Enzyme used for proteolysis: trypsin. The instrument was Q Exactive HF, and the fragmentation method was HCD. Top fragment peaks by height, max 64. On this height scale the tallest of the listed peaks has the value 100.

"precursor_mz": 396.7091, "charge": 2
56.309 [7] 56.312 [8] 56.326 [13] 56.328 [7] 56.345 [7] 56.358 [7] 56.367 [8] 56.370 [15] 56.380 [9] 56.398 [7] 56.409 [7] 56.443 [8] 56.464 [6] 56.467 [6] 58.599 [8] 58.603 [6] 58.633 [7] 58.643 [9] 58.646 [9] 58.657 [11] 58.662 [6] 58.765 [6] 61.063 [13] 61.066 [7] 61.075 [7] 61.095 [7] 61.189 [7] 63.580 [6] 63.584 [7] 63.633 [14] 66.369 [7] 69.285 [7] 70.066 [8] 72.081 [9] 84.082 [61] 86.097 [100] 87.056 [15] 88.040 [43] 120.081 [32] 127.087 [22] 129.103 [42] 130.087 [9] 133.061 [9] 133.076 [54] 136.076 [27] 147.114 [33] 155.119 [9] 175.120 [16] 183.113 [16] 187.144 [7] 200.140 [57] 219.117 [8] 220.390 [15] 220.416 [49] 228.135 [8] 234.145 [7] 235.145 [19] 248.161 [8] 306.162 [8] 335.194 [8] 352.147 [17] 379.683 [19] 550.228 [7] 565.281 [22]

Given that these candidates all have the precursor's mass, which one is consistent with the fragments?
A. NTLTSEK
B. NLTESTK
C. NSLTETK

Answer: B (NLTESTK). The counts of b and y ions that match are 1 for A, 5 for B and 2 for C.

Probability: 90%
Interpreted peaks: imm. L/I = 86.097; imm. K-NH3 = 84.082; a2 = 200.140; y1-H2O = 129.103; y1 = 147.114; y5 = 565.281; a1 = 87.056; y1-NH3 = 130.087; b2 = 228.135; y3 = 335.194; y2 = 248.161